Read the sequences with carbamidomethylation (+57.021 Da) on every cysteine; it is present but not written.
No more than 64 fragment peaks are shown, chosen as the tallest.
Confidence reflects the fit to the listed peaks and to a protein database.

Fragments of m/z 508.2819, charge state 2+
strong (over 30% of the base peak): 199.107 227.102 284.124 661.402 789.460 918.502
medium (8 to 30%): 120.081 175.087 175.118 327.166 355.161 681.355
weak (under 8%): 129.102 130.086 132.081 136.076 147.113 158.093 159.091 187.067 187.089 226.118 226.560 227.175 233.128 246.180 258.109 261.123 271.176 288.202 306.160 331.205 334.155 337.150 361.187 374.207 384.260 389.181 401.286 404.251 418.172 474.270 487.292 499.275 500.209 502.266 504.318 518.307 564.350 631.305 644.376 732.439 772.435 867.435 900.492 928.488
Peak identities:
m/z 175.118: y1 +R
m/z 288.202: y2 +L
m/z 401.286: y3 +I
m/z 564.350: y4 +Y
m/z 661.402: y5 +P
m/z 331.205: y5(2+)
m/z 732.439: y6 +A
m/z 789.460: y7 +G
m/z 918.502: y8 +E
m/z 227.102: b2 +PE
m/z 284.124: b3 +G
m/z 355.161: b4 +A
m/z 158.093: y1-NH3
m/z 271.176: y2-NH3
m/z 384.260: y3-NH3
m/z 644.376: y5-NH3
m/z 772.435: y7-NH3
m/z 900.492: y8-H2O
m/z 337.150: b4-H2O
m/z 199.107: a2
m/z 327.166: a4
m/z 499.275: parent-H2O(2+)
m/z 226.118: internal-GAP
m/z 227.175: internal-IL
m/z 233.128: internal-PY-CO
m/z 258.109: internal-EGA
m/z 261.123: internal-PY
m/z 374.207: internal-PYI
m/z 389.181: internal-GAPY
m/z 487.292: internal-PYIL
m/z 136.076: Imm-Y
Sequence: PEGAPYILR (confident)
PTMs: none
Monoisotopic mass: 1014.5498 Da
Backbone bonds with an ion: 8 of 8
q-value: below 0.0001
From protein: Desulfoferrodoxin ferrous iron-binding domain protein (Ferpe_0521, H9UAW6)
Position in protein: 61-69
Organism: Fervidobacterium pennivorans
Observed mass: 1014.549 Da
Termini: one end was not made by the enzyme
Order not shown by the fragments: none

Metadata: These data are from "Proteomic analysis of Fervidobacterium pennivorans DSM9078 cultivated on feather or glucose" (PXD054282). organism=Fervidobacterium pennivorans DSM 9078. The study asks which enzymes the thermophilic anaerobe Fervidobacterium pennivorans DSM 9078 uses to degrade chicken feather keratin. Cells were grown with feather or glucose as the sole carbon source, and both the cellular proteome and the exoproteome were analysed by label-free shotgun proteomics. Sample details: strain: DSM 9078; genome: CP003260. Proteins were proteolysed with trypsin. Spectra were acquired on Orbitrap Exploris 480.